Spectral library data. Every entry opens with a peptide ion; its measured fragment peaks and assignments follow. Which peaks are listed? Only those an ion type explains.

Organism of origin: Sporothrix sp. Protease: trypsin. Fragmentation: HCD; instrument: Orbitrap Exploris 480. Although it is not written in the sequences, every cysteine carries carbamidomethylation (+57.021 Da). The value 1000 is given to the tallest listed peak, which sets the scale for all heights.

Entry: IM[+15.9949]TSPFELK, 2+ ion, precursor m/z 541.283
[120.081, 729] <immonium F>
[129.102, 1000] <y1-H2O>
[130.086, 371] <y1-NH3>
[147.113, 580] <y1>
[197.128, 265] <b2-CH4SO>
[260.197, 331] <y2>
[261.127, 271] <b2>
[298.177, 96] <b3-CH4SO>
[371.232, 96] <y3-H2O>
[389.240, 76] <y3>
[509.283, 115] <precursor-CH4SO(2+)>
[633.361, 451] <y5>
[720.391, 261] <y6>
[803.434, 81] <y7-H2O>
[821.442, 549] <y7>
[904.479, 158] <y8-CH4SO>
[968.469, 170] <y8>
Confidence: almost certain, 99%